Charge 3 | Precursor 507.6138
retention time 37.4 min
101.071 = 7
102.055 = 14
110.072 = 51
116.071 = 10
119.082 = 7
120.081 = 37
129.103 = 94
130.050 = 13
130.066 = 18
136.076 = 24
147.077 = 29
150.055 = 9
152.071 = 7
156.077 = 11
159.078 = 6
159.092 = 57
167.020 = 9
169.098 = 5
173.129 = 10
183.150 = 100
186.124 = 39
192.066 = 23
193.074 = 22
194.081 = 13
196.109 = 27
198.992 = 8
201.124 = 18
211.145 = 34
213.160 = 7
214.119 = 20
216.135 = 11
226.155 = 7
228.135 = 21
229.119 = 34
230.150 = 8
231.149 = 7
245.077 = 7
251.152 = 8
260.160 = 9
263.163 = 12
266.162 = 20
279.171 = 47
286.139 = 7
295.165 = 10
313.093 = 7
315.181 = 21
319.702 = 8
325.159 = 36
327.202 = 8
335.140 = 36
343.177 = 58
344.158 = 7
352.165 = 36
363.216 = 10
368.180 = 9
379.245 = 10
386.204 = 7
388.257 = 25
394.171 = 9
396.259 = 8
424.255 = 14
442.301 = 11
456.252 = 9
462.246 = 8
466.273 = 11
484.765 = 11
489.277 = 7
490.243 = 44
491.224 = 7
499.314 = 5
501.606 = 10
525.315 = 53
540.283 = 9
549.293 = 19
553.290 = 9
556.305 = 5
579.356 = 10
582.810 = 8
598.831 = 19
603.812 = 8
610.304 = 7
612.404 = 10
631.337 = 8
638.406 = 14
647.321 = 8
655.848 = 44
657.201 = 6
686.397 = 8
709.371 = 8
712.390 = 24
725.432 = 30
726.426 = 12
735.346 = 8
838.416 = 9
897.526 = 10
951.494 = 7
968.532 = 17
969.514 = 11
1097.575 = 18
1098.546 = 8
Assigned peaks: 147.077: y1; 260.160: y2; 388.257: y3; 525.315: y4; 263.163: y4++; 638.406: y5; 319.702: y5++; 725.432: y6; 363.216: y6++; 456.252: y7++; 968.532: y8; 484.765: y8++; 1097.575: y9; 549.293: y9++; 598.831: y10++; 655.848: y11++; 712.390: y12++; 211.145: b2; 424.255: b4; 553.290: b5; 631.337: b11++; 130.050: y1-NH3; 951.494: y8-NH3; 540.283: y9-H2O++; 183.150: a2; 396.259: a4; 501.606: precursor-H2O+++; 286.139: int VEG; 327.202: int LNV; 379.245: int IHK; 101.071: immonium Q; 102.055: immonium E; 110.072: immonium H; 159.092: immonium W
Peptide matches:
1. PLNVEGWSIHKLQ 99%
Elemental formula: C70H109N19O19
Monoisotopic mass: 1519.8147 Da
Residues whose order the peaks leave open: none

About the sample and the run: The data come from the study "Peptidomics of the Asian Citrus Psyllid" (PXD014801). This one is from Diaphorina citri. Peptides extracted with phenol, chloroform/methanol or TCA/acetone methods, separated by centrifugal ultrafiltration, desalted, and analysed by high-resolution LC-MS/MS on an Orbitrap Fusion Lumos. The spectra come from peptides that were not subjected to protease digestion. Instrument for these spectra: Orbitrap Fusion Lumos.